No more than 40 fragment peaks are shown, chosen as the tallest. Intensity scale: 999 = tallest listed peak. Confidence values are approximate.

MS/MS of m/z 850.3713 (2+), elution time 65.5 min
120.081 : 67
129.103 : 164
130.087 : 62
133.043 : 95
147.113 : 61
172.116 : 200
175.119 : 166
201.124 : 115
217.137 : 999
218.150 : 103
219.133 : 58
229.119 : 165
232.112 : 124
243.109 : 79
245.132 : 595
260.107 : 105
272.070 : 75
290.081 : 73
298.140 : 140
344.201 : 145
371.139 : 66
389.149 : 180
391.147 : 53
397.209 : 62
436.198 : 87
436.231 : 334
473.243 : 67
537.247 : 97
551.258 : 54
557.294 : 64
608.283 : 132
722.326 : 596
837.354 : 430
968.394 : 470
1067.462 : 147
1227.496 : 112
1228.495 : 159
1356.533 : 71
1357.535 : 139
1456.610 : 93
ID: MIVEC[+57.0215]VMN[+0.9840]NATC[+57.0215]TR
Probability correct: 0.95
Formula: C66H114N20O24S4
Explained intensity: 76%
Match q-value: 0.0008
From protein: Fatty acid-binding protein 5 (Fabp5, Q05816)
Residues: 116-129
Neutral mass: 1698.728 Da
Residues whose order the peaks leave open: M1-I2, C12-T13
Identified fragments:
mz,ion
217.137,a2
722.326,y6
245.132,b2
968.394,y8
837.354,y7
389.149,VEC[+57.0215] internal
175.119,y1
229.119,VE internal
1228.495,y10 M+1
1067.462,y9
344.201,b3
608.283,y5
232.112,C[+57.0215]V-CO internal
201.124,VE-CO internal
1227.496,y10
260.107,C[+57.0215]V internal
537.247,y4
133.043,Imm-C(cam)
436.198,y3
272.070,EC[+57.0215]-H2O internal
290.081,EC[+57.0215] internal
1356.533,y11
473.243,b4
371.139,VEC[+57.0215]-H2O internal
391.147,C[+57.0215]VM internal

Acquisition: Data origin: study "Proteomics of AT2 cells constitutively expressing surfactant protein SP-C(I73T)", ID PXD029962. Species sampled: Mus musculus. The sample: strain: C57BL/6J; material: isolated lung alveolar type 2 cells; genotype: Sftpc I73T knock-in (I73T/CreERT). Proteins were cut into peptides with trypsin. The fragmentation method was HCD, and the measurements were made on Q Exactive HF.